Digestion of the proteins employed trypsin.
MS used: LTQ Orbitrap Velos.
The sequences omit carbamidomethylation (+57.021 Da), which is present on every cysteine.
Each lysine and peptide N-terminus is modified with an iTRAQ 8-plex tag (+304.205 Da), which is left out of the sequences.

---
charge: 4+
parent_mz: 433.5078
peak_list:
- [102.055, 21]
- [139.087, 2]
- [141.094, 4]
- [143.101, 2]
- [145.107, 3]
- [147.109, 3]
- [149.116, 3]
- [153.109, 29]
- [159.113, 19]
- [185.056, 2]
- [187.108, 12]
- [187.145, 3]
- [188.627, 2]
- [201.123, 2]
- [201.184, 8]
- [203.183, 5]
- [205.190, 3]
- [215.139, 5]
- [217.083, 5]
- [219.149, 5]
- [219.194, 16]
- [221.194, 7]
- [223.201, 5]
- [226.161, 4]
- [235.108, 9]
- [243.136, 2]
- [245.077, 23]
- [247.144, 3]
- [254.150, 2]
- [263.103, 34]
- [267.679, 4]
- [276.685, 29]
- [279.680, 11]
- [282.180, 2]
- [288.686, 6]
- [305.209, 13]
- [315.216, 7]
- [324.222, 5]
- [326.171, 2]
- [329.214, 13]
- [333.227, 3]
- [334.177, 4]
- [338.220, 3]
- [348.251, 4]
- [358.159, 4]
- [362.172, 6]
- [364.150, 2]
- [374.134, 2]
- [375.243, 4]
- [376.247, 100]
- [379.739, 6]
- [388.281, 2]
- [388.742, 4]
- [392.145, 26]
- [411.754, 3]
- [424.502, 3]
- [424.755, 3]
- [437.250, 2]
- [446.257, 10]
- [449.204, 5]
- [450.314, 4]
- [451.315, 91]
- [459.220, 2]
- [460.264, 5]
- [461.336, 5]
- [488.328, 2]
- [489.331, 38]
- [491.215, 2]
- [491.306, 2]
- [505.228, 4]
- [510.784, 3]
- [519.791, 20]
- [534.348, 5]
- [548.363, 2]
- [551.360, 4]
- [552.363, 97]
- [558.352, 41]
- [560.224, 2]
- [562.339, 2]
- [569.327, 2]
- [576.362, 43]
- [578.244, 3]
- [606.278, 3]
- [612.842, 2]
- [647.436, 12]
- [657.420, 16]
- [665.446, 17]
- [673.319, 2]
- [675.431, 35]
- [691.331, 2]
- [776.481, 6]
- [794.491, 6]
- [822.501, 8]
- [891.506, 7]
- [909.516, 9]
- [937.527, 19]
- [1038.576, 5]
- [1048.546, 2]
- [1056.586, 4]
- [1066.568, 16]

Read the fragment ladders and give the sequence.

Precursor m/z 433.5078 at 4+ works out to 1730.002 Da neutral mass.

Start at 19.018 (water plus a proton) and follow the y series from the C-terminus:
y1 451.315: +432.297 = K(+304.21)
y2 552.363: +101.048 = T
y3 665.446: +113.083 = L/I
y4 794.491: +129.045 = E
y5 909.516: +115.025 = D
y6 1056.586: +147.070 = F
Last y ion to MH+: 674.42 = an unassigned stretch

Beginning at a proton (1.007), read the b ions from the N-terminus:
b1 376.247: +375.240 = A with the terminal +304.21
b2 489.331: +113.084 = L/I
b3 576.362: +87.031 = S
b4 675.431: +99.069 = V
b5 822.501: +147.070 = F
b6 937.527: +115.026 = D
b7 1066.568: +129.041 = E
From: last b ion; to: whole peptide (MH+ - H2O); difference: 646.43 = an unassigned stretch

matched_peptide = ALSVFDELTK; calculated_mass = 1730.008 Da. The mass differences alone cannot distinguish L from I.

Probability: 99%
Ion assignments: immonium E (102.055), internal-SV-CO (159.113), internal-SV (187.108), internal-LT-CO (187.145), internal-LS (201.123), internal-LT (215.139), internal-DE-CO (217.083), internal-VF-CO (219.149), y1++ (226.161), internal-FD-CO (235.108), internal-DE (245.077), internal-VF (247.144), internal-FD (263.103), y2-H2O++ (267.679), y2++ (276.685), tag ion (305.209), y3-H2O++ (324.222), y3++ (333.227), internal-SVF (334.177), a1 (348.251), internal-DEL (358.159), internal-VFD (362.172), internal-FDE-H2O (374.134), b1 (376.247), y4-H2O++ (388.742), internal-FDE (392.145), y5-H2O++ (446.257), internal-SVFD (449.204), y1 (451.315), a2 (461.336), b2 (489.331), internal-VFDE (491.215), internal-FDEL (505.228), y6-H2O++ (519.791), y2-H2O (534.348), a3 (548.363), y2 (552.363), b3-H2O (558.352), y7-H2O++ (569.327), b3 (576.362), y8-H2O++ (612.842), y3-H2O (647.436), b4-H2O (657.420), y3 (665.446), b4 (675.431), y4-H2O (776.481), y4 (794.491), b5 (822.501), y5-H2O (891.506), y5 (909.516), b6 (937.527), y6-H2O (1038.576), b7-H2O (1048.546), y6 (1056.586), b7 (1066.568)